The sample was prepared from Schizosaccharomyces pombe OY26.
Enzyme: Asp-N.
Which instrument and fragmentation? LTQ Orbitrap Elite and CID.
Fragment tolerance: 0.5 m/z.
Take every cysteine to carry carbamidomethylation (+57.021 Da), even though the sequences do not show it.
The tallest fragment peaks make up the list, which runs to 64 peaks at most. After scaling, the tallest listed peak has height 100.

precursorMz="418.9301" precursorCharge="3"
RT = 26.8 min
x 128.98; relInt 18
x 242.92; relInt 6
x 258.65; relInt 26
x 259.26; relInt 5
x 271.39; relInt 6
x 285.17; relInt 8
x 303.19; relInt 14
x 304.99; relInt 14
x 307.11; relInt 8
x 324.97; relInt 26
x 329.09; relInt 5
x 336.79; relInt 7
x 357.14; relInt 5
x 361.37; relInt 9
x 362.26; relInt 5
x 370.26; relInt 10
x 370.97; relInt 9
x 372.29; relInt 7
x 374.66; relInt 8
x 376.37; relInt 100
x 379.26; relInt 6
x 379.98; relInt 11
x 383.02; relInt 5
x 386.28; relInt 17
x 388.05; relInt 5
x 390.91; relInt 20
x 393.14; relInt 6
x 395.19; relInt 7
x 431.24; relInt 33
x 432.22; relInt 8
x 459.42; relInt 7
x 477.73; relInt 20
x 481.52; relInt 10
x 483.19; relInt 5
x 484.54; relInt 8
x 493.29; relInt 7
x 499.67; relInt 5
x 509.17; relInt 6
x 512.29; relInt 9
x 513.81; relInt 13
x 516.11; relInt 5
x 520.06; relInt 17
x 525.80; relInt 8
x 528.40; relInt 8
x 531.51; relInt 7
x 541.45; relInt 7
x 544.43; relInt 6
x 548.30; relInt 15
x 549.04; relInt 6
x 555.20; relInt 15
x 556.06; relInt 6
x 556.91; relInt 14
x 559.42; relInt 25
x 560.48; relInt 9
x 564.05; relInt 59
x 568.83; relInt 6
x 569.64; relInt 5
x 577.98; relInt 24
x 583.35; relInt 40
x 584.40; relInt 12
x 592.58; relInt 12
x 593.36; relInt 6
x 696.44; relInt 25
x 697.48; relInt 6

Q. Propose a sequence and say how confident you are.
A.
- AAARAAALKQRK (confidence 0.99)

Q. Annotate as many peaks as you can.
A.
303.19  y2
370.26  b4
372.29  y6++
431.24  y3
432.22  y3 isotope
512.29  b6
555.20  b11++
556.91  y10++
559.42  y4
560.48  y4 isotope
583.35  b7
584.40  b7 isotope
592.58  y11++
696.44  b8
697.48  b8 isotope

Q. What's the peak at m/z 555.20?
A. m/z 555.20 is labelled b11++, which refers to the first 11 residues (AAARAAALKQR), charge 2+.

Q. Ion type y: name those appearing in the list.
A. y2, y3, y4, y6, y10 and y11.

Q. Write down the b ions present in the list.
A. b4, b6, b7, b8 and b11.